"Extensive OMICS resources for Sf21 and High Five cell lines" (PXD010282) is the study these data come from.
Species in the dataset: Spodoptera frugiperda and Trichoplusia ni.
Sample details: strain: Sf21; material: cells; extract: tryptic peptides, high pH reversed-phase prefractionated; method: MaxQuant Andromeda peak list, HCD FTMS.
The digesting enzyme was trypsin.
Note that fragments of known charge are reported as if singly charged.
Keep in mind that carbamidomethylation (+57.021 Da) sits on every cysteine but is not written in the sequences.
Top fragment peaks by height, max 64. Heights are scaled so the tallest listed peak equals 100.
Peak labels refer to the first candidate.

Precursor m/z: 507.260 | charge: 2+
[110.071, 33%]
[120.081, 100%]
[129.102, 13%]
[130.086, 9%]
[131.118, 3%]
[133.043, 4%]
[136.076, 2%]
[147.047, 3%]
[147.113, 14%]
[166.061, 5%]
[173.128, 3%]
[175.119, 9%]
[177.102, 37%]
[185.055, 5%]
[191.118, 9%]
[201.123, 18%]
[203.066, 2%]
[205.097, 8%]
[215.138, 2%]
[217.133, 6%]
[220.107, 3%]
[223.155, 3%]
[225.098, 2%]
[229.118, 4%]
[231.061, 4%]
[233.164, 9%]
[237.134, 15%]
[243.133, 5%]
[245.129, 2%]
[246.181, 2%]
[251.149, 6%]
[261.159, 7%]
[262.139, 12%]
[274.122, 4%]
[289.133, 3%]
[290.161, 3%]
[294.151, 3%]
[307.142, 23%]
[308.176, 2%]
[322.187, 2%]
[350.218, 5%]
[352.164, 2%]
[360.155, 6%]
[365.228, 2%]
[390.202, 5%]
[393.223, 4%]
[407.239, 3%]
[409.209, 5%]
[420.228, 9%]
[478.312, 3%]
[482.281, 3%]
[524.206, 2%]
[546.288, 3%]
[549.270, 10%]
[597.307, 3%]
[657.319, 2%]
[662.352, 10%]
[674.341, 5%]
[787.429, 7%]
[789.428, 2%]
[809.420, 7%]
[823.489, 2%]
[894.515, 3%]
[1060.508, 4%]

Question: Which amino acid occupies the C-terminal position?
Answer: Lysine, symbol K.

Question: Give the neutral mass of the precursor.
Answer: That works out to 1012.505 Da: (m/z − 1.00728) × 2.

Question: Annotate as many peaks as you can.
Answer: 120.08: imm F, 177.10: a2, 307.14: y2, 147.11: y1, 129.10: y1-H2O, 549.27: y4, 662.35: y5, 233.16: int FL-CO, 420.23: y3, 130.09: y1-NH3, 205.10: b2, 261.16: int FL, 809.42: y6, 243.13: int LE, 390.20: int FLE, 133.04: imm C(cam), 274.12: int LC, 289.13: y2-H2O, 215.14: int LE-CO, 352.16: b3

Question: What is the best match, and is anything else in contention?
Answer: GFFLELCK
Certainty: high
Also possible: -

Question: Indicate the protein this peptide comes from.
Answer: Activating signal cointegrator 1 (LOC118266361, A0A9R0EWS9, Spodoptera frugiperda), residues 53 to 60 (not unique: other genes encoding it, 3).

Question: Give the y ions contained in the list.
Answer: y1, y2, y3, y4, y5 and y6.